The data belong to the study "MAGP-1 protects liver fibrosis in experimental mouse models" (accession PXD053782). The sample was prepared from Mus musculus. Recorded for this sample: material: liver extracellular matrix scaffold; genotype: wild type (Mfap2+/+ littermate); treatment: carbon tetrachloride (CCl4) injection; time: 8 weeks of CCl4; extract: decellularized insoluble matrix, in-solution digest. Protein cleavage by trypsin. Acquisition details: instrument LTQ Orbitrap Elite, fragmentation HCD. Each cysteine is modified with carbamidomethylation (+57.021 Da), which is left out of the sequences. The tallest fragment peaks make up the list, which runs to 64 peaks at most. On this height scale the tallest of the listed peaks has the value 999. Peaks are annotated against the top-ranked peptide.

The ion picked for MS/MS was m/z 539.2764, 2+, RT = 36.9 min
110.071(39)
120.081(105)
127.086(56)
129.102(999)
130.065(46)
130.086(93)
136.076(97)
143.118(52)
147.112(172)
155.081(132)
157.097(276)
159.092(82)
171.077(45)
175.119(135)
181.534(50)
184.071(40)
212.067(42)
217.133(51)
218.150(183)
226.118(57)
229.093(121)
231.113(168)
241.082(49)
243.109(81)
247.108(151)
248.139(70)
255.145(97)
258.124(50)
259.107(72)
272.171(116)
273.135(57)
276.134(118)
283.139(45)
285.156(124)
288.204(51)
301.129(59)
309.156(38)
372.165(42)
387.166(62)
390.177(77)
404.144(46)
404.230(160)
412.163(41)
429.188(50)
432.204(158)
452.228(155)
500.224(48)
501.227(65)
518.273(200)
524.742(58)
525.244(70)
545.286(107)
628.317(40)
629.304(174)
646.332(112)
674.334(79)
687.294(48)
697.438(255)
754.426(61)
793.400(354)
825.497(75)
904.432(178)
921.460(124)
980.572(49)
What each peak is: a2 (129.10) | y6 (793.40) | b2 (157.10) | y4 (518.27) | y2 (218.15) | y7-17 (904.43) | y5-17 (629.30) | y1 (147.11) | y3 (404.23) | y7 (921.46) | b3 (285.16) | internal-QF (276.13) | y5 (646.33) | imm F (120.08) | y1-17 (130.09) | imm W (159.09) | internal-QN (243.11) | internal-FQN (390.18) | internal-QF-28 (248.14) | internal-NW (301.13) | internal-NW-28 (273.14) | internal-WA (258.12) | internal-QNW (429.19) | internal-QNWA (500.22) | internal-NWA (372.17)
Best candidate: GVQFQNWAK
Confidence in the match: near certain, 99%
Chemical formula: C50H72N14O13; Theoretical neutral mass: 1076.5403 Da; Error: -1.9 ppm; Backbone bonds with an ion: 7 of 8; Residues the ladder does not order: G1-V2